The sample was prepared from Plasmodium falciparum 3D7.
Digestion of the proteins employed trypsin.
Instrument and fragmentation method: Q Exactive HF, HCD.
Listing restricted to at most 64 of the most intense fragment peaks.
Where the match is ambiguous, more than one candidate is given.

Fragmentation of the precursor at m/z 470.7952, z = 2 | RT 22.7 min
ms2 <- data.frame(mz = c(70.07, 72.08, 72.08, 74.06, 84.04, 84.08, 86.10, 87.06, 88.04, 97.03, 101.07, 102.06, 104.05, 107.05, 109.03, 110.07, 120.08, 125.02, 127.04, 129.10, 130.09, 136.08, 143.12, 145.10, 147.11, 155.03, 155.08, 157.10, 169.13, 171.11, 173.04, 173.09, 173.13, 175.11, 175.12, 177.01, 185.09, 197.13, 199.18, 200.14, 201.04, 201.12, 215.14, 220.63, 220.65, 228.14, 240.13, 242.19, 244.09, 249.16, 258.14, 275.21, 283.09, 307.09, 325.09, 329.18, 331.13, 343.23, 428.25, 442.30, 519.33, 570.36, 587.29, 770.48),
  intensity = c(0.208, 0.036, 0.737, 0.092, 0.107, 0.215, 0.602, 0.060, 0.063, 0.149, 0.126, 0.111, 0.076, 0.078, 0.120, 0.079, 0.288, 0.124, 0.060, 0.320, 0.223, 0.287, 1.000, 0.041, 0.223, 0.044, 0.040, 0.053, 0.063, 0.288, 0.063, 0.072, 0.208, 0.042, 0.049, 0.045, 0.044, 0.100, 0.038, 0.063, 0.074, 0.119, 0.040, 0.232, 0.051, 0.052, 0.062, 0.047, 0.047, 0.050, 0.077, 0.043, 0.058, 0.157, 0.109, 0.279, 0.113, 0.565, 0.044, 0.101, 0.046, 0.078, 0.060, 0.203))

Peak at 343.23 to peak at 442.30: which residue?
With a residue mass of 99.07, valine (V) matches the gap of 99.07.

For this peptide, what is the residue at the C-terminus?
Lysine, i.e. K.

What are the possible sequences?
AVSIQVPVK
Conf.: 99%

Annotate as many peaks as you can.
70.07: imm. P
72.08: imm. V
84.04: imm. Q-NH3
84.08: imm. K-NH3
86.10: imm. L/I
101.07: imm. Q
129.10: y1-H2O
130.09: y1-NH3
143.12: a2
147.11: y1
169.13: VP-CO internal
171.11: b2
173.13: SI-CO internal
197.13: VP internal
200.14: QV-CO internal
201.12: SI internal
228.14: QV internal
240.13: b3-H2O
258.14: b3
329.18: SIQ internal
343.23: y3
428.25: VSIQ internal
442.30: y4
570.36: y5
770.48: y7

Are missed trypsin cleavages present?
Zero missed sites.